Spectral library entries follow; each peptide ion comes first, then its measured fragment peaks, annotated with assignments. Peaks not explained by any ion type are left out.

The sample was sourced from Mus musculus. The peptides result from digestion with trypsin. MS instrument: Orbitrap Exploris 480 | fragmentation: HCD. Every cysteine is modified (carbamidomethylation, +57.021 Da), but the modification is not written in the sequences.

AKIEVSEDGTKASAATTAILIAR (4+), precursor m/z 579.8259
173.093 [51] <internal AT>,
175.120 [185] <y1>,
185.130 [89] <internal AI>,
199.181 [74] <internal IL-CO>,
200.140 [185] <b2>,
227.177 [57] <internal IL>,
229.131 [51] <y2-NH3>,
243.136 [63] <internal IE>,
246.156 [143] <y2>,
313.226 [59] <b3>,
359.239 [505] <y3>,
442.272 [79] <b4>,
472.325 [999] <y4>,
541.331 [77] <b5>,
571.296 [83] <b11-NH3 2+>,
585.408 [653] <y5>,
656.445 [361] <y6>,
685.347 [90] <b14-H2O 2+>,
694.360 [175] <b14 2+>,
720.881 [75] <b15-H2O 2+>,
729.873 [120] <b15 2+>,
757.489 [156] <y7>,
771.394 [223] <b16-H2O 2+>,
821.919 [147] <b17-H2O 2+>,
857.448 [144] <b18-H2O 2+>,
866.442 [94] <b18 2+>
Confidence in the match: almost certain